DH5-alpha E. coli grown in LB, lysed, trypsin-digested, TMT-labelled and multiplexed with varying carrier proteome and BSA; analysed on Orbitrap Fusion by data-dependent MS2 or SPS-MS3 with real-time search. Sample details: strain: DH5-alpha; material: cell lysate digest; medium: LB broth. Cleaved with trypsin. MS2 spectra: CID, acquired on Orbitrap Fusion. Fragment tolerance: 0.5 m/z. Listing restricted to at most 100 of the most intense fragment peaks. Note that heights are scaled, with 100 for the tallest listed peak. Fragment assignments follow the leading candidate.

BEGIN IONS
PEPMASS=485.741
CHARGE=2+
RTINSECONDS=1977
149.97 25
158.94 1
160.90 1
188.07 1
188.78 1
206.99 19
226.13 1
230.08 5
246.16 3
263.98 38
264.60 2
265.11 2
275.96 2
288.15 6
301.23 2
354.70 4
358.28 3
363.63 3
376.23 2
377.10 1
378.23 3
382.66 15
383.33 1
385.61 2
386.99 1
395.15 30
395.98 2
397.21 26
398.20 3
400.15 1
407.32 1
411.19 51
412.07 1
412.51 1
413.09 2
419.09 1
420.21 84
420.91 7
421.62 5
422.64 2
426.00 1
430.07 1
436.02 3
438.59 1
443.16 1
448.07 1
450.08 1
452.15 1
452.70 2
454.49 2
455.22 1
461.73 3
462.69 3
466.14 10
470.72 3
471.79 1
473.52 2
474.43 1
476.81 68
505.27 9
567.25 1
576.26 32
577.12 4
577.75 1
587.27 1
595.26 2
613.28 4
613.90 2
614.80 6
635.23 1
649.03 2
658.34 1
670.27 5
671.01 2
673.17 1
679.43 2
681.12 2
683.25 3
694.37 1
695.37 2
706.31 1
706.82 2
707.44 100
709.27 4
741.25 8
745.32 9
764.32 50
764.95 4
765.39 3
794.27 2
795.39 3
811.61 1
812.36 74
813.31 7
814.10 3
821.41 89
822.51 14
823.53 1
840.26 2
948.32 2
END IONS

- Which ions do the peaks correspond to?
  y1 at 149.97; y2 at 206.99; y3 at 263.98; b2 at 358.28; y4 at 395.15; y4 isotope at 395.98; y5 at 466.14; parent-H2O 2+ at 476.81; b3 at 505.27; b4 at 576.26; b4 isotope at 577.12; y6 at 613.28; b5 at 707.44; b6 at 764.32; b7 at 821.41; b7 isotope at 822.51

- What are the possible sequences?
  * [+229.1629]-GAFAMGGM, secure

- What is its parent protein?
  Malate synthase A (aceB, P08997), residues 323 to 330.

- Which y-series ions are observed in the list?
  y1, y2, y3, y4, y5 and y6.

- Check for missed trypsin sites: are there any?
  No.